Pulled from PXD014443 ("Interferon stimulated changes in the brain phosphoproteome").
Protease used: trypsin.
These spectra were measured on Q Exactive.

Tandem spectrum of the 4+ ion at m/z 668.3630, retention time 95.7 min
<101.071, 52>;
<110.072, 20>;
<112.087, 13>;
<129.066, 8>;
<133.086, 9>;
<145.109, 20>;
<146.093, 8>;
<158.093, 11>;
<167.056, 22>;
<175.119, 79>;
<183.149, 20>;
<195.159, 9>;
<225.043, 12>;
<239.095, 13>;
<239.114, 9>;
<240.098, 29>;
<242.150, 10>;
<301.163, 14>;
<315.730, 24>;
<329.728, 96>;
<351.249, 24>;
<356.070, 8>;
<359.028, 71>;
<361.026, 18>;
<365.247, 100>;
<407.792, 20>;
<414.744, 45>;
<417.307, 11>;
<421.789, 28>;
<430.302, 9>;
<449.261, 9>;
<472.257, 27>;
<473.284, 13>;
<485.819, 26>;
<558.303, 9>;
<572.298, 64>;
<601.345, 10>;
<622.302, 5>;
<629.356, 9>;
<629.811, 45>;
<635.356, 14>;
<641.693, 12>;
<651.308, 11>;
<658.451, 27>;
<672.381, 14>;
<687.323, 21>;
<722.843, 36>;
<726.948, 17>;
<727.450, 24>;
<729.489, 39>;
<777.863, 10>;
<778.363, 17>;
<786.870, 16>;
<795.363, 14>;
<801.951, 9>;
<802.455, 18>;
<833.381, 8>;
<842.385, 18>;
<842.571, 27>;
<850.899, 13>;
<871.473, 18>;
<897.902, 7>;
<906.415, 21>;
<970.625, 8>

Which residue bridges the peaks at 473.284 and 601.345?
The step is 128.061; glutamine (Q) has residue mass 128.059 and matches it.

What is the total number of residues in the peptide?
Length: 21 residues.

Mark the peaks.
175.119 is y1 +R; 473.284 is y4 +GLQ; 601.345 is y5 +Q; 672.381 is y6 +A; 414.744 is y7++ +R; 472.257 is y8++ +D; 572.298 is y10++ +AE; 629.811 is y11++ +D; 687.323 is y12++ +D; 722.843 is y13++ +A; 786.870 is y14++ +Q; 850.899 is y15++ +Q; 417.307 is b1 +(itraq4)-K(itraq4); 658.451 is b3 +IQ; 329.728 is b3++; 729.489 is b4 +A; 365.247 is b4++; 842.571 is b5 +L; 421.789 is b5++; 970.625 is b6 +Q; 485.819 is b6++; 158.093 is y1-NH3; 777.863 is y14-H2O++; 778.363 is y14-NH3++; 842.385 is y15-NH3++; 906.415 is y16-NH3++; 242.150 is internal IQ; 101.071 is Imm-Q; 112.087 is Imm-R-NH3; 145.109 is whole tag

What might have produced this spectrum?
(itraq4)-K(itraq4)IQALQQQADDAEDRAQGLQR
Match confidence: 99%

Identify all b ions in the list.
b1, b3, b4, b5 and b6.

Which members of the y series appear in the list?
y1, y4, y5, y6, y7, y8, y10, y11, y12, y13, y14 and y15.

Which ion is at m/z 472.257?
The ion at m/z 472.257 is y8++, corresponding to the last 8 residues (DRAQGLQR), charge 2+.

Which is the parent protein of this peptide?
Tropomyosin alpha-4 chain (Tpm4, Q6IRU2), residues 13 to 33.